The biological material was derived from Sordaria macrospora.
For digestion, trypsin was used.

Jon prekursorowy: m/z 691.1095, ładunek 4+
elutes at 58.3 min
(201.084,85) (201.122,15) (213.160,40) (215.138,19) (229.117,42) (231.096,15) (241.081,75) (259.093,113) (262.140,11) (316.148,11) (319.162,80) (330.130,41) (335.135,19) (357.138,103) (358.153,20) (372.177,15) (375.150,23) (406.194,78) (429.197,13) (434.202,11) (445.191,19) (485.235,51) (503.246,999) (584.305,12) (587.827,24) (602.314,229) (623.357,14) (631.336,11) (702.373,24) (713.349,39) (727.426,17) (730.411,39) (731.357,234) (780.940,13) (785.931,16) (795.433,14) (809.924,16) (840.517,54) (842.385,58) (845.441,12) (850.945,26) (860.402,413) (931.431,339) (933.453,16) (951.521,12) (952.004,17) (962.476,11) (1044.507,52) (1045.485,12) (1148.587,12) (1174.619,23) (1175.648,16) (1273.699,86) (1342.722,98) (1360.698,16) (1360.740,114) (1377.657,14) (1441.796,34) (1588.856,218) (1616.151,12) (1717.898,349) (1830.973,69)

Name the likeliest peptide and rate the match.
1. VIKKEEIGNYVSVEELAEEVPSGDK	0.99

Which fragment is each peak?
201.12 → int(VE-CO)
213.16 → b2
229.12 → int(VE)
231.10 → int(EE-CO)
241.08 → int(EE-H2O)
259.09 → int(EE)
262.14 → y2
316.15 → int(SVE)
319.16 → y3
330.13 → int(AEE)
335.14 → int(GNY)
357.14 → int(PSGD)
372.18 → int(EEI)
406.19 → y4
429.20 → int(EEIG)
434.20 → int(GNYV)
445.19 → int(SVEE)
485.24 → y5-H2O
503.25 → y5
584.31 → y6-H2O
587.83 → b10(2+)
602.31 → y6
713.35 → y7-H2O
727.43 → b6
730.41 → b13(2+)
731.36 → y7
785.93 → b14-H2O(2+)
840.52 → b7
842.39 → y8-H2O
850.95 → b15-NH3(2+)
860.40 → y8
931.43 → y9
951.52 → b17(2+)
1044.51 → y10
1273.70 → b11
1342.72 → b12-H2O
1360.74 → b12
1441.80 → b13-H2O
1588.86 → b14
1717.90 → b15
1830.97 → b16

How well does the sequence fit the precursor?
The m/z should be 691.1090 in theory, so the error is +0.7 ppm.